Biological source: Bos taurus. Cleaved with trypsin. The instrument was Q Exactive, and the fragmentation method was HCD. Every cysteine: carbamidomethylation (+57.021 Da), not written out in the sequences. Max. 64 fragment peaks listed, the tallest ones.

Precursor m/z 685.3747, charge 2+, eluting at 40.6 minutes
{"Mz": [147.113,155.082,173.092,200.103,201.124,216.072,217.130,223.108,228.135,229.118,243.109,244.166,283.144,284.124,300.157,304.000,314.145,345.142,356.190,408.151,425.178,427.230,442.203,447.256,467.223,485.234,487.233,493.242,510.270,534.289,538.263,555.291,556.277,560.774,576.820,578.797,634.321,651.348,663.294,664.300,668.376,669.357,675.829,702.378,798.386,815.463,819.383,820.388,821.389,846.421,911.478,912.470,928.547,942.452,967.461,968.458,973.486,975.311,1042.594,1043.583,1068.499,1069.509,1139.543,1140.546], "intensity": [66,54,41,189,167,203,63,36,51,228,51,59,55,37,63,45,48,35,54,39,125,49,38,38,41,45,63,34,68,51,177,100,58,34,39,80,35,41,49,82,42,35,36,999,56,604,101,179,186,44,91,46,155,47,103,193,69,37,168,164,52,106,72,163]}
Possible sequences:
* GAAQNIIPASTGAAK: very strong, 99%
Calculated monoisotopic mass: 1368.7361 Da; Intensity explained: 50%; Backbone bonds with an ion: 8 of 14
Labelled peaks: 147.11 is y1 | 447.26 is y5 | 534.29 is y6 | 702.38 is y8 | 815.46 is y9 | 928.55 is y10 | 1042.59 is y11 | 200.10 is b3 | 442.20 is b5 | 555.29 is b6 | 668.38 is b7 | 201.12 is y2-NH3 | 576.82 is y12-H2O 2+ | 425.18 is b5-NH3 | 538.26 is b6-NH3 | 651.35 is b7-NH3 | 228.14 is int. NI | 243.11 is int. QN | 314.15 is int. AQN | 356.19 is int. QNI | 427.23 is int. AQNI | 485.23 is int. PASTGA